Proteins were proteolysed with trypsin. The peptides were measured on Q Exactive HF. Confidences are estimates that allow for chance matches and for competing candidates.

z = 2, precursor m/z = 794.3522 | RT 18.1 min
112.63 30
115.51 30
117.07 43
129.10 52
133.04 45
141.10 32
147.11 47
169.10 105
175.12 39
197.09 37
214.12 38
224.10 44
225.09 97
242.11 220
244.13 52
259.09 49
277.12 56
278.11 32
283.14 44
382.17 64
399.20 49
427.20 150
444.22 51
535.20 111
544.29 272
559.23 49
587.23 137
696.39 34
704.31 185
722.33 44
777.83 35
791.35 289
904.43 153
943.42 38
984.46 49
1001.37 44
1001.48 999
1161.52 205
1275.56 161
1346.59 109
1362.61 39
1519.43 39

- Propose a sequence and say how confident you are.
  {"[Carbamidomethyl]-SPANC[Carbamidomethyl]PLSC[Carbamidomethyl]PANSR": 0.90}

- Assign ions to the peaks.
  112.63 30 ?
115.51 30 ?
117.07 43 a1
129.10 52 ?
133.04 45 immonium C(cam)
141.10 32 internal-PA-CO
147.11 47 ?
169.10 105 internal-PA
175.12 39 y1
197.09 37 ?
214.12 38 a2
224.10 44 b2-H2O
225.09 97 ?
242.11 220 b2
244.13 52 ?
259.09 49 ?
277.12 56 ?
278.11 32 ?
283.14 44 internal-PAN
382.17 64 ?
399.20 49 a4
427.20 150 b4
444.22 51 ?
535.20 111 ?
544.29 272 y5
559.23 49 a5
587.23 137 b5
696.39 34 ?
704.31 185 y6
722.33 44 y13++
777.83 35 ?
791.35 289 y7
904.43 153 y8
943.42 38 ?
984.46 49 y9-NH3
1001.37 44 ?
1001.48 999 y9
1161.52 205 y10
1275.56 161 y11
1346.59 109 y12
1362.61 39 ?
1519.43 39 ?

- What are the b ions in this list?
  b2, b4 and b5.

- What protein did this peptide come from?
  IgGFc-binding protein (FCGBP, Q9Y6R7), residues 737 to 750.

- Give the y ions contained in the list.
  y1, y5, y6, y7, y8, y9, y10, y11, y12 and y13.

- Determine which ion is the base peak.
  It is y9 at m/z 1001.48: the last 9 residues (PLSCPANSR), charge 1+.